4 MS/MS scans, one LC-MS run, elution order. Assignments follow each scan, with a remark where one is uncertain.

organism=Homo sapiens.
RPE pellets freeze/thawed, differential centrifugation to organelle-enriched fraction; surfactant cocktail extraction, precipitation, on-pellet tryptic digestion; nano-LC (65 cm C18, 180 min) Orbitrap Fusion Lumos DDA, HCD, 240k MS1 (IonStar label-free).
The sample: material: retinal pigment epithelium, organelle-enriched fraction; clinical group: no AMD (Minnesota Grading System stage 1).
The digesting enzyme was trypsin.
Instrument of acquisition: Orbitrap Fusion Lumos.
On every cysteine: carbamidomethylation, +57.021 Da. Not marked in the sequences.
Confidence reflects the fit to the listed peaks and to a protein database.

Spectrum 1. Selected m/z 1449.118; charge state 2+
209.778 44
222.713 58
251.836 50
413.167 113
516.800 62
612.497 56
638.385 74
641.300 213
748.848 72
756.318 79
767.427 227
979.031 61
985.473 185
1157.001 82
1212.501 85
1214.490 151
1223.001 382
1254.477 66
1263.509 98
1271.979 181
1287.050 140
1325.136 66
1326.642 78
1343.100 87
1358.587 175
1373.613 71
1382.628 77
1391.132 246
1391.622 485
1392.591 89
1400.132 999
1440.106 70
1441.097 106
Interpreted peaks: 641.300 = y5; 756.318 = y6 +D; 985.473 = y8 +TK; 1358.587 = y11 +EED; 1271.979 = y21^2; 1392.591 = y23^2 +LK; 638.385 = b6; 767.427 = b7 +E; 1382.628 = b23^2; 1212.501 = y10-NH3; 1223.001 = y21-H3PO4^2; 1287.050 = y22-H3PO4^2; 1326.642 = b12-H3PO4; 1373.613 = b23-H2O^2; 1400.132 = parent-H3PO4^2; 1440.106 = parent-H2O^2; 413.167 = int PGEE
First choice: LLKPGEEPS(ph)EYTDEEDTKDHNKQD, probability 0.75; alternatively LLKPGEEPSEYT(ph)DEEDTKDHNKQD, probability 0.10
Positional isomers that this scan does not fully resolve.

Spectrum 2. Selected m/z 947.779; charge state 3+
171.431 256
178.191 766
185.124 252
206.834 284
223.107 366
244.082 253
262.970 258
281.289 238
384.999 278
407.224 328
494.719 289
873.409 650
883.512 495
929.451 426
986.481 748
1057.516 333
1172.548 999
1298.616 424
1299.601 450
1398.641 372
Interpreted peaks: 873.409 = y8; 986.481 = y9 +L; 1057.516 = y10 +A; 1172.548 = y11 +D; 1299.601 = b12; 1398.641 = b13 +V; 223.107 = a2
First choice: YSVLQQHAEAN(deam)GVDGVDALDTASHTNK, probability 0.55

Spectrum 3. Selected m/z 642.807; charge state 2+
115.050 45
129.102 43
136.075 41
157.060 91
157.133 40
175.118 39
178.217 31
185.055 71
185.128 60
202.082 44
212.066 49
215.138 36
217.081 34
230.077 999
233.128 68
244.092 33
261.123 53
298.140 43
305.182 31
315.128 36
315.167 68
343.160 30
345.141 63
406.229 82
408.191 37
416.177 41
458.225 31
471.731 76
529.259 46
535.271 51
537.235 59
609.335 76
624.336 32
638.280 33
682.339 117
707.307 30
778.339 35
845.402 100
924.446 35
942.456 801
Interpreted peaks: 305.182 = y3 +SAK; 406.229 = y4 +T; 535.271 = y5 +E; 682.339 = y6 +F; 845.402 = y7 +Y; 942.456 = y8 +P; 471.731 = y8^2; 230.077 = b2 +NN(deam); 343.160 = b3 +I; 129.102 = y1-H2O; 924.446 = y8-H2O; 212.066 = b2-H2O; 202.082 = a2; 315.167 = a3; 233.128 = int PY-CO; 261.123 = int PY; 408.191 = int PYF; 537.235 = int PYFE; 638.280 = int PYFET; 136.075 = Y immonium
First choice: NN(deam)IPYFETSAK, probability 0.75; alternatively N(deam)NIPYFETSAK, probability 0.25
Positional isomers that this scan does not fully resolve.

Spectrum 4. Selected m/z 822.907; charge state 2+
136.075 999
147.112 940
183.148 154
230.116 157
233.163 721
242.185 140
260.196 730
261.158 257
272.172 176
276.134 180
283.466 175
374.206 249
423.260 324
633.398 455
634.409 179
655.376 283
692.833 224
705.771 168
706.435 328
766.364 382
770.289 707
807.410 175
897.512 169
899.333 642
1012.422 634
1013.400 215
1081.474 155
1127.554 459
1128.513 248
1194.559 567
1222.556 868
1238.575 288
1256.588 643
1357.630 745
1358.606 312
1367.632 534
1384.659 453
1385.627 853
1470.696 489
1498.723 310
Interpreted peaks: 147.112 = y1 +K; 260.196 = y2 +L; 423.260 = y3 +Y; 633.398 = y5 +PL; 1127.554 = y9; 1256.588 = y10 +E; 1384.659 = y11 +Q; 692.833 = y11^2; 766.364 = y12^2 +F; 261.158 = b2 +LF; 770.289 = b6; 899.333 = b7 +E; 1012.422 = b8 +I; 1222.556 = b10 +PL; 1385.627 = b11 +Y; 1498.723 = b12 +L; 242.185 = y2-H2O; 1238.575 = y10-H2O; 233.163 = a2; 1194.559 = a10; 1357.630 = a11; 276.134 = int FQ; 374.206 = int PLY; 136.075 = Y immonium
First choice: LFQEDDEIPLYLK, carrying a sodium ion in place of a proton (+21.982 Da) at an undetermined site, probability 0.90